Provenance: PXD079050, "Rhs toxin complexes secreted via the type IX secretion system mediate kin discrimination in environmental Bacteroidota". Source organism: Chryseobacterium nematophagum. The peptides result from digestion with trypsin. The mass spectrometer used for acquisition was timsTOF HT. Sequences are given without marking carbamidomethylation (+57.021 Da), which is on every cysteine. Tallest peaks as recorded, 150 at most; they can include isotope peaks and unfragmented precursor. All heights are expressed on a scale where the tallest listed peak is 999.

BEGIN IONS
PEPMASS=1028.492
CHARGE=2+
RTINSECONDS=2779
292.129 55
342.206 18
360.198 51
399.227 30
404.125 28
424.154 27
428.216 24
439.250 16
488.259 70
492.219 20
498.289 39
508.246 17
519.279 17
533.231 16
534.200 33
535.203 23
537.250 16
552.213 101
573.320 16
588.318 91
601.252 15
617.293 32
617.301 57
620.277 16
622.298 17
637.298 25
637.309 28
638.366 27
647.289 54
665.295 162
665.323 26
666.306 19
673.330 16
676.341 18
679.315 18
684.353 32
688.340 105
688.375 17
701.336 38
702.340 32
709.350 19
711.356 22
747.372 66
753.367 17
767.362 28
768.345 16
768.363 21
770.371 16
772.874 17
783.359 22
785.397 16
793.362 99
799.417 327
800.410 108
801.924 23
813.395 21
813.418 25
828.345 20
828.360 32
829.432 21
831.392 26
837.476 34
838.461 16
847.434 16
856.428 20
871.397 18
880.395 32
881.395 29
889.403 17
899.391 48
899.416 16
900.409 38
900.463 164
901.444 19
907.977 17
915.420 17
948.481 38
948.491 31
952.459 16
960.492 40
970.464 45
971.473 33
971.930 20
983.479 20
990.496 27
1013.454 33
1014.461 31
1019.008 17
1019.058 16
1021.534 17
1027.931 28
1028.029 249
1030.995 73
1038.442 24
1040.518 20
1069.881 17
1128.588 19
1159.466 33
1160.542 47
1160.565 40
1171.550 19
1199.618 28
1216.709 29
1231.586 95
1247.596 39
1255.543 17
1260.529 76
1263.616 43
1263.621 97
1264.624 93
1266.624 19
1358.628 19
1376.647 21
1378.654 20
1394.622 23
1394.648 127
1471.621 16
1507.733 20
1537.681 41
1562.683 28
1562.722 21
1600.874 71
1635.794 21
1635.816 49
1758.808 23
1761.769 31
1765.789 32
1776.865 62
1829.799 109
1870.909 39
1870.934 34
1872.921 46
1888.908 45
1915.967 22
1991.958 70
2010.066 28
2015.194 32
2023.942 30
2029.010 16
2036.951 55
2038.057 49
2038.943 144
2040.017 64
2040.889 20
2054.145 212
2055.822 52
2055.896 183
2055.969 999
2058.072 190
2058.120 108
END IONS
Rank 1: LLYECNPM[Oxidation]AFLAEQAGGR
Assignment confidence: strong
Could also be: none in contention
Modified residues: oxidation on M8 | Molecular formula: C89H138N24O28S2 | Calculated mass: 2054.9554 Da | Matched intensity: 23% | From protein: Fructose-1,6-bisphosphatase class 1 (fbp, A0A3M7TEX9) | Position in protein: 278-295 | Organism: Chryseobacterium nematophagum | Neutral mass: 2054.969 Da | Residues the ladder does not order: Y3-E4, P7-A9, A15-R18
Identified fragments: y_4 at 360.198; y_5 +Q at 488.259; y_6 +E at 617.301; y_7 +A at 688.340; y_9 +FL at 948.491; y_12 +PM[Oxidation]A at 1263.616; y_14 +CN at 1537.681; y_16 +YE at 1829.799; y_17^2+ +L at 971.930; b_4 at 519.279; b_5 +C at 679.315; b_6 +N at 793.362; b_10 at 1255.543; y_12-CH4SO at 1199.618; y_16-CH4SO at 1765.789; p at 2055.969